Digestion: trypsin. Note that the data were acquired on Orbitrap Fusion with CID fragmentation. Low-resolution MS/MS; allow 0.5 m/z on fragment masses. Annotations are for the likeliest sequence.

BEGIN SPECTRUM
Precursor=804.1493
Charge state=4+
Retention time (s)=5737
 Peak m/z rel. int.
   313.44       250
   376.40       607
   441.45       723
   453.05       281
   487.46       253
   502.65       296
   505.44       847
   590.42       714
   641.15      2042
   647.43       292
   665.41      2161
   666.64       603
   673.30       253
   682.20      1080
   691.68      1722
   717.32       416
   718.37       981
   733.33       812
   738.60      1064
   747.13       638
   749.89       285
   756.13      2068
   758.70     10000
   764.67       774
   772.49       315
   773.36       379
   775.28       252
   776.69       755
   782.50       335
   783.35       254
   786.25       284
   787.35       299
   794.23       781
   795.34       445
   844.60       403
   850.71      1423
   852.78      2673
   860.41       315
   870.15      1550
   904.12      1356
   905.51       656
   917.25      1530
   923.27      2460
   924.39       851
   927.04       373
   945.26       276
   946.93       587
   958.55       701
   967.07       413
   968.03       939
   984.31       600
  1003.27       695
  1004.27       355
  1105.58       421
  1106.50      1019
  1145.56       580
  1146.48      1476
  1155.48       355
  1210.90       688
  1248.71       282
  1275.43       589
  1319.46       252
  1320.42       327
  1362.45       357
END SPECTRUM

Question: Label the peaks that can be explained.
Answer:
| m/z | ion |
|---|---|
| 376.40 | y1 +K[+229.1629] |
| 505.44 | y2 +E |
| 665.41 | y3 +C[+57.0215] |
| 923.27 | y5 +EE |
| 641.15 | y6²⁺ +K[+229.1629] |
| 691.68 | y7²⁺ +T |
| 756.13 | y8²⁺ +E |
| 870.15 | y10²⁺ +EV |
| 1106.50 | y14²⁺ |
| 1155.48 | y15²⁺ +V |
| 1248.71 | y17²⁺ +GE |
| 590.42 | b3 +[+229.1629]-NM[+15.9949]V |
| 718.37 | b5 +GA |
| 775.28 | b6 +G |
| 682.20 | b11²⁺ |
| 738.60 | b12²⁺ +L |
| 852.78 | b14²⁺ +EV |
| 917.25 | b15²⁺ +E |
| 905.51 | y5-H2O |
| 1146.48 | b17²⁺ or y15-H2O²⁺ |
| 924.39 | y5 iso1 |

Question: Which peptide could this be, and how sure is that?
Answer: {"[+229.1629]-NM[+15.9949]VGAGEVDEDLEVETK[+229.1629]EEC[+57.0215]EK[+229.1629]": "99%"}

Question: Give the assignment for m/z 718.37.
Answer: m/z 718.37 is labelled b5, which refers to the first 5 residues (NMVGA), charge 1+.

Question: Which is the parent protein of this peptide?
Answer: Splicing factor 45 (RBM17, Q96I25), residues 311 to 332.